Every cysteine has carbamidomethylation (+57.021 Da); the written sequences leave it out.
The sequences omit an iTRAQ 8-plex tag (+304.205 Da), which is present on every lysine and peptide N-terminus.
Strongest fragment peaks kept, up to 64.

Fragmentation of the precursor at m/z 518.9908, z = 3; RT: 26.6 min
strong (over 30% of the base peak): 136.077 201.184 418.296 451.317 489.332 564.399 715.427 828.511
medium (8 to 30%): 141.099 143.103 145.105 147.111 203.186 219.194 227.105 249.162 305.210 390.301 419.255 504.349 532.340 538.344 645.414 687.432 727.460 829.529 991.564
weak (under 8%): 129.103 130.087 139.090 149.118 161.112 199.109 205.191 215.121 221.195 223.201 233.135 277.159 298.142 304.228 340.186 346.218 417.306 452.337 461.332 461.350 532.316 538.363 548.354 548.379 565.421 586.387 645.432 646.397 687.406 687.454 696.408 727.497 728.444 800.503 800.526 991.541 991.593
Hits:
- IAPELYLK, probability 99%
Mods: only the fixed ones | Formula: C60[13C]14H123N15[15N]2O18 | Calculated mass: 1553.9642 Da | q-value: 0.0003 | Residues whose order the peaks leave open: none
Labelled peaks: y1+ = 451.317; y2+ = 564.399; y3+ = 727.460; b1+ = 418.296; b2+ = 489.332; b3+ = 586.387; b4+ = 715.427; b5+ = 828.511; b6+ = 991.564; a1+ = 390.301; a2+ = 461.332; a4+ = 687.432; int PEL = 340.186; immonium Y = 136.077; whole tag = 305.210

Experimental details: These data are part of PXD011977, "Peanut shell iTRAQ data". The analysed material came from Arachis hypogaea. Sample conditions: run type: fraction series; material: shell; extract: high-pH reversed-phase peptide fraction; itraq channels: mixed treatment conditions. Proteolytic enzyme: trypsin. These spectra were measured on TripleTOF 5600.